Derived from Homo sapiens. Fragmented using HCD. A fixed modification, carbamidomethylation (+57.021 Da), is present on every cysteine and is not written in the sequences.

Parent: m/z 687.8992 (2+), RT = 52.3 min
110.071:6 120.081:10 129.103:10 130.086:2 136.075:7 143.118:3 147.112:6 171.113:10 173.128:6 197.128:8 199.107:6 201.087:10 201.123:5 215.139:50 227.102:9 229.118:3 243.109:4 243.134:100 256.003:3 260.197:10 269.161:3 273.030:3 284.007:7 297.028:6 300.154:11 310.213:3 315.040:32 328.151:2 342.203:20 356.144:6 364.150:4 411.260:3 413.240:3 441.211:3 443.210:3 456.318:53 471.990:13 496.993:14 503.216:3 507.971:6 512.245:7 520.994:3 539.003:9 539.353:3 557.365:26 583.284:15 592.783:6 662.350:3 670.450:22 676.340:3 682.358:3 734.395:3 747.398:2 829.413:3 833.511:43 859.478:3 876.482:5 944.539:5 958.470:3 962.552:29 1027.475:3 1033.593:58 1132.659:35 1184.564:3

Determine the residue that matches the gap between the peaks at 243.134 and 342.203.
Observed 99.069, residue mass 99.068, matched to valine (V).

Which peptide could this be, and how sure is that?
LEVAEYLTPVLK
Match confidence: near certain, 99%
Lower-ranked matches: none

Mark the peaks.
y1 = 147.112, y2 = 260.197, y4 = 456.318, y5 = 557.365, y6 = 670.450, y7 = 833.511, y8 = 962.552, y9 = 1033.593, y10 = 1132.659, b2 = 243.134, b3 = 342.203, b4 = 413.240, y1-H2O = 129.103, y1-NH3 = 130.086, y5-H2O = 539.353, y8-H2O = 944.539, a2 = 215.139, internal VA-CO = 143.118, internal VA = 171.113, internal PV = 197.128, internal TP = 199.107, internal AE = 201.087, internal EV-CO = 201.123, internal EV = 229.118, internal EVA = 300.154, internal PVL = 310.213, internal AEY = 364.150, internal LTPV = 411.260, immonium Y = 136.075

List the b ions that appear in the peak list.
b2, b3 and b4.

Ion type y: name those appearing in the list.
y1, y2, y4, y5, y6, y7, y8, y9 and y10.

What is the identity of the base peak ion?
The peak at m/z 243.134 is assigned to b2, which represents the first 2 residues (LE), charge 1+.